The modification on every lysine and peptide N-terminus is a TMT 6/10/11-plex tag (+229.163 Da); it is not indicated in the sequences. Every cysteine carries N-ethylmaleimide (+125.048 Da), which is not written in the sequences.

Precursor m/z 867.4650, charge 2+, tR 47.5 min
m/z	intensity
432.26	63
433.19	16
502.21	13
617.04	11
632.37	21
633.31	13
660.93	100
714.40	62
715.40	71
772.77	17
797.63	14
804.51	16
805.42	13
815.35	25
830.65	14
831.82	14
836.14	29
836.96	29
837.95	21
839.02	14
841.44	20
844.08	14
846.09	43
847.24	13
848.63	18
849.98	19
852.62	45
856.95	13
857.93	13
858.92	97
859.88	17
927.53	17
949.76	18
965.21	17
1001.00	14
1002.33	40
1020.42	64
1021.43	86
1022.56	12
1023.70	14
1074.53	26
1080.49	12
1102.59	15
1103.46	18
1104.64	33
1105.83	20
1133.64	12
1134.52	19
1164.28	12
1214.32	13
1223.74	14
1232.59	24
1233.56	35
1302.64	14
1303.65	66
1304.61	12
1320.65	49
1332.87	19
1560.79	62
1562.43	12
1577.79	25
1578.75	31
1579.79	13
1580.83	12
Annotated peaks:
432.26 → b2
433.19 → b2 M+1
502.21 → y4
632.37 → b4
714.40 → y6
715.40 → b5-18
804.51 → b6
858.92 → precursor-18^2
1020.42 → b8
1102.59 → y10
1133.64 → b9
1232.59 → b10
1302.64 → y12
Proposed peptide: SDAETATDLVVLDR - probable, 90%
Molecular formula: C70[13C]4H125N18[15N]O28 | Matched intensity: 28% | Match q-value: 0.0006 | Protein: Endoribonuclease Dicer (Dicer1, Q8R418) | Taxon: Mus musculus | Precursor neutral mass: 1732.915 Da | Order not fixed by the main ion series: S1-D2, A3-E4, T5-A6, T7-D8, V11-R14

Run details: The sample under study is from Mus musculus. Enzyme used for proteolysis: trypsin. Fragmentation was carried out by CID, with LTQ Orbitrap Velos as the instrument. Fragments were measured at unit resolution, so match them within 0.5 m/z.